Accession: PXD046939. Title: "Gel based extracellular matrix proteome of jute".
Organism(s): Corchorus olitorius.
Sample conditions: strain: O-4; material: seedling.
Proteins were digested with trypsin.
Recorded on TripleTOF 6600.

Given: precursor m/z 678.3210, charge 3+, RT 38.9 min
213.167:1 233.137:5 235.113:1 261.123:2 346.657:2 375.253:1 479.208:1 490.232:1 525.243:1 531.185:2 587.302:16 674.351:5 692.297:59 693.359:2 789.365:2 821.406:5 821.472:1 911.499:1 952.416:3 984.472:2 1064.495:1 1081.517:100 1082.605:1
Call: SPFM[Oxidation]VNPYPYFSPDLSR, very strong, 98%
Mods: oxidation on M4
Chemical formula: C95H133N21O27S
Error: +0.6 ppm
Bond coverage: 8 of 16
Organism: Corchorus olitorius
Order not fixed by the main ion series: S1-M4, V5-N6, P13-R17
Matched peaks:
587.302	y5+
674.351	y6+
821.406	y7+
984.472	y8+
1081.517	y9+
479.208	b4+
692.297	b6+
789.365	b7+
952.416	b8+
1064.495	y9-NH3+
261.123	int(PY)